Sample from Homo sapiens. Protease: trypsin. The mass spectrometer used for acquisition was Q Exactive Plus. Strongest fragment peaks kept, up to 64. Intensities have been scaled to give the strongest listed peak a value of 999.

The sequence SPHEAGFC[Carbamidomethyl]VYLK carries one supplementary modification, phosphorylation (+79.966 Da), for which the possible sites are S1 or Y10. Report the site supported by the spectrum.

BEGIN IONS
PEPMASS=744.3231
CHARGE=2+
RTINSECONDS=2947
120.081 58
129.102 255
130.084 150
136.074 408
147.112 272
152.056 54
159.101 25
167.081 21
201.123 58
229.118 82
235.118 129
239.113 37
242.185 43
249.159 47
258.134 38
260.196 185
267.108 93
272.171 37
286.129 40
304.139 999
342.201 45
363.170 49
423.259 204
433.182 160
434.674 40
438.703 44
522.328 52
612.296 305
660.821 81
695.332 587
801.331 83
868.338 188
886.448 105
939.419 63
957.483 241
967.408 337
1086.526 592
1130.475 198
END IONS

The site that agrees with y(10)^2 at 612.296, y(8) at 957.483 and y(9) at 1086.526 is S1 and not Y10. The modification is located at S1, i.e. S[Phospho]PHEAGFC[Carbamidomethyl]VYLK.

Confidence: 0.99
Peak labels: b(3)-H3PO4 (304.139) | y(9) (1086.526) | precursor-H3PO4^2 (695.332) | immonium Y (136.074) | b(9)-H3PO4 (967.408) | y(10)^2 (612.296) | y(1) (147.112) | y(1)-H2O (129.102) | y(8) (957.483) | y(3) (423.259) | b(10)-H3PO4 (1130.475) | b(8)-H3PO4 (868.338) | y(2) (260.196) | b(4)-H3PO4 (433.182) | y(1)-NH3 (130.084) | internal-PH (235.118) | y(7) (886.448) | internal-HE (267.108) | y(11)^2 (660.821) | immonium F (120.081) | y(4) (522.328) | y(2)-H2O (242.185) | b(8)-H3PO4^2 (434.674) | internal-HE-CO (239.113) | b(2)-H3PO4 (167.081)